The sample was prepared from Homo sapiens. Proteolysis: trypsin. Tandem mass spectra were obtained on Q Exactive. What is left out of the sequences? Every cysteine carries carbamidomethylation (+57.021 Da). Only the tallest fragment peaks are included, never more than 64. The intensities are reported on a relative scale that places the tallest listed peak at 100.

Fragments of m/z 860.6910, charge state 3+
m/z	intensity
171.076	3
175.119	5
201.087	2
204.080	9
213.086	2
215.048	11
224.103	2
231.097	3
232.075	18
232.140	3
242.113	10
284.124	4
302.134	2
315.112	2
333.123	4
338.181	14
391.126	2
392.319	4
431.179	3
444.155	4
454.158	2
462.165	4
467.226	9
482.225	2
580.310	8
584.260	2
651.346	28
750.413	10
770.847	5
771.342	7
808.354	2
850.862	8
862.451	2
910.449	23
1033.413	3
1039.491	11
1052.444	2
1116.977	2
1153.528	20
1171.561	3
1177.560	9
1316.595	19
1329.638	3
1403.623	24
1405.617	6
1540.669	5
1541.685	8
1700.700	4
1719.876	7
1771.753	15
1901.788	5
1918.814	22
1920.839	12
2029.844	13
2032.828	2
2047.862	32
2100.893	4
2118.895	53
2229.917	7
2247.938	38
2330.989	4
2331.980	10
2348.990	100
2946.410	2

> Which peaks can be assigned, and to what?
y1 at 175.12; y2 at 338.18; y3 at 467.23; y4 at 580.31; y5 at 651.35; y6 at 750.41; y7 at 910.45; y8 at 1039.49; y9 at 1153.53; y10 at 1316.60; y11 at 1403.62; y12 at 1540.67; y12++ at 770.85; y13 at 1700.70; y13++ at 850.86; y14 at 1771.75; y15 at 1918.81; y16 at 2047.86; y17 at 2118.90; y18 at 2247.94; y19 at 2348.99; b2 at 232.08; b3 at 333.12; b4 at 462.17; y15-NH3 at 1901.79; y16-H2O at 2029.84; y17-H2O at 2100.89; y18-H2O at 2229.92; y19-H2O at 2330.99; y19-NH3 at 2331.98; b3-H2O at 315.11; b4-H2O at 444.16; a2 at 204.08; internal EA at 201.09; internal TE-H2O at 213.09; internal TE at 231.10; internal TEA-H2O at 284.12; internal TEA at 302.13; internal CTE at 391.13; internal TEAE at 431.18; y12++ isotope at 771.34

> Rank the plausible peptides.
- ACTEAEFACHSYNECVALEYR, probability 0.99

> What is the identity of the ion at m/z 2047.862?
m/z 2047.862 is identified as y16, representing the last 16 residues (EFACHSYNECVALEYR), charge 1+.

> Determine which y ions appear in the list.
y1, y2, y3, y4, y5, y6, y7, y8, y9, y10, y11, y12, y13, y14, y15, y16, y17, y18 and y19.

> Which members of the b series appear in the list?
b2, b3 and b4.